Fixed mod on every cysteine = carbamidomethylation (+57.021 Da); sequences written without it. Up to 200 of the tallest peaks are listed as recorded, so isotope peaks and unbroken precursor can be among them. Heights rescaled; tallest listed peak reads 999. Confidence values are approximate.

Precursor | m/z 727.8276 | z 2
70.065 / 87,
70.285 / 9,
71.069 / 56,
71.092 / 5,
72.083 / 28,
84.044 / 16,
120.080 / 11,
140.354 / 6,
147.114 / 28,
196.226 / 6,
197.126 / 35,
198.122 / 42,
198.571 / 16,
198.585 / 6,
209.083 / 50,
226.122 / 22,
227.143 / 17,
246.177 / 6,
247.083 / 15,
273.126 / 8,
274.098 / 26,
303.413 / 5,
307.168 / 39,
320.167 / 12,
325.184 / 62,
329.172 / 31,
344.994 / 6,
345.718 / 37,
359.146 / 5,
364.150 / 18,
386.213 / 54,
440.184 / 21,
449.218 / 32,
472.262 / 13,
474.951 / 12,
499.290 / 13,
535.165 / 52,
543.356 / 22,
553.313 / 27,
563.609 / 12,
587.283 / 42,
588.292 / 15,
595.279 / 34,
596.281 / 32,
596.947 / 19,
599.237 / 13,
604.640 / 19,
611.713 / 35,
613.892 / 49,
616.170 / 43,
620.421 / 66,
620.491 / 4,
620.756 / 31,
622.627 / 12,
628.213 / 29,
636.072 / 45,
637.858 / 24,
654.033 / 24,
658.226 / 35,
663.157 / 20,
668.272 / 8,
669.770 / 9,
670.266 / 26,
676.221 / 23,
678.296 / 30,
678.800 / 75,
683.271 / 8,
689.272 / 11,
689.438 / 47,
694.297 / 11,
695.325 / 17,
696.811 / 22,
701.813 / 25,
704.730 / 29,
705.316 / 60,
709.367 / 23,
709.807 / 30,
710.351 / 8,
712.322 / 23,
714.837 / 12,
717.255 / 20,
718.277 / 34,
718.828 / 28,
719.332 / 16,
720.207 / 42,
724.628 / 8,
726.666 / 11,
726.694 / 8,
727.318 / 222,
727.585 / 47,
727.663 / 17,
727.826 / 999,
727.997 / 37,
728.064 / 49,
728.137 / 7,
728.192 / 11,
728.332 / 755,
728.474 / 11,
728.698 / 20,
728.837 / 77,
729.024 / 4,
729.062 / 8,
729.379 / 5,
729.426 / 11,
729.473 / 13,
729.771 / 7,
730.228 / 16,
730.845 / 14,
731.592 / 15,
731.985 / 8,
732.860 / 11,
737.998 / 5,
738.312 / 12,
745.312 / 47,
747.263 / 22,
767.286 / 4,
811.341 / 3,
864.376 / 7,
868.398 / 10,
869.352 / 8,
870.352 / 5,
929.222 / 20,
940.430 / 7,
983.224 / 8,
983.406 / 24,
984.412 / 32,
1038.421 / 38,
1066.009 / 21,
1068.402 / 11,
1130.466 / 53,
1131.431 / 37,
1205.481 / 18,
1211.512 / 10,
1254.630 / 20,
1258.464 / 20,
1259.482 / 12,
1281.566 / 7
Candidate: VPQFDGSEFEGSR, probable, 95%
Calculated mass: 1453.6474 Da
Precursor mass error: -4.6 ppm
Bond coverage: 7 of 12
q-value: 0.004
Protein match: CBS domain-containing protein (HFX_0995, I3R3A3)
Species: Haloferax mediterranei
Order not shown by the fragments: S7-E8, F9-R13
Assigned peaks: [(727.826, "p++"), (70.065, "imm. P"), (325.184, "b3"), (1130.466, "y10"), (587.283, "b5"), (197.126, "b2"), (595.279, "y5"), (620.756, "y11-H2O++"), (678.296, "y12++"), (72.083, "imm. V"), (718.828, "p-H2O++"), (983.406, "y9"), (719.332, "p-H2O++ M+1"), (84.044, "imm. E-H2O"), (472.262, "b4"), (120.080, "imm. F"), (669.770, "y12-NH3++"), (811.341, "y7")]

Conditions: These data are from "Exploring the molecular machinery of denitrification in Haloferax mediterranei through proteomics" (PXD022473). The biological source of the sample is Haloferax mediterranei ATCC 33500. Sample conditions: strain: R-4 (ATCC 33500); material: membrane fraction (detergent micelles); genotype: wild type; treatment: anaerobic with 50 mM nitrate (denitrifying); time: 6 days anaerobic incubation; medium: 20% salt water with 0.5% yeast extract; extract: Triton X-100 solubilised membrane proteins; method: reversed-phase peptide LC, positive ESI QTOF, Auto MS/MS. Enzyme used for proteolysis: trypsin. Fragmentation used: CID.